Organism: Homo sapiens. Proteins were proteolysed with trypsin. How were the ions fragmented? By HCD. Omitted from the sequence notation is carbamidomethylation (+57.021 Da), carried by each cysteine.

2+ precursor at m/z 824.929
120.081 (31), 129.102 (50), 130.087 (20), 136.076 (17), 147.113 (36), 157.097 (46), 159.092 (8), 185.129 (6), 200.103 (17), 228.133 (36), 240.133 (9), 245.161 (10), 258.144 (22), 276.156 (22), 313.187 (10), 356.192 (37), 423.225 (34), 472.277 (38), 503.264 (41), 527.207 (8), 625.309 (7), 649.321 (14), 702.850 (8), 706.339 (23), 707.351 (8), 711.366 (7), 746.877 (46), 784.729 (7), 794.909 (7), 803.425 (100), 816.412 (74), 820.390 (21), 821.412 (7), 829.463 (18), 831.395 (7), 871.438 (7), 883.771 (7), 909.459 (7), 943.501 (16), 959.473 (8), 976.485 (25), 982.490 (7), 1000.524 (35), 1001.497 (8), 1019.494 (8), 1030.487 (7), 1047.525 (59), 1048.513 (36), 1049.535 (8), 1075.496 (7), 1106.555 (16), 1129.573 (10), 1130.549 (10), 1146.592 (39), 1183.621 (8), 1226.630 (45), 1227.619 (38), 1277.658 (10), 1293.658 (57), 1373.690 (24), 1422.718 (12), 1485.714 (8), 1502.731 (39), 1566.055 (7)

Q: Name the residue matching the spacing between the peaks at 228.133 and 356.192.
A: A gap of 128.059 fits glutamine (Q), residue mass 128.059.

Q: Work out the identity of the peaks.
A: y1 +K at 147.113; y2 +E at 276.156; y3 +F at 423.225; y5 +PE at 649.321; y6 +G at 706.339; y7 +N at 820.390; y8 +R at 976.485; y9 +A at 1047.525; y10 +V at 1146.592; y11 +F at 1293.658; y12++ +Q at 711.366; y13++ +A at 746.877; b1 +[Carbamyl]-L at 157.097; b2 +A at 228.133; b3 +Q at 356.192; b4 +F at 503.264; b7 +VAR at 829.463; b8 +N at 943.501; b9 +G at 1000.524; b11 +PE at 1226.630; b12 +F at 1373.690; b13 +E at 1502.731; y1-NH3 at 130.087; y2-H2O at 258.144; y8-NH3 at 959.473; y9-NH3 at 1030.487; y10-NH3 at 1129.573; y12-NH3++ at 702.850; b13-NH3 at 1485.714; a1 at 129.102; prec-NH3++ at 816.412; internal-AQ at 200.103; F immonium at 120.081

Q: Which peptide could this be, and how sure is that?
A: [Carbamyl]-LAQFVARNGPEFEK
P(correct): 99%

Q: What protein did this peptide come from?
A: Calcium homeostasis endoplasmic reticulum protein (CHERP, Q8IWX8), residues 19 to 32.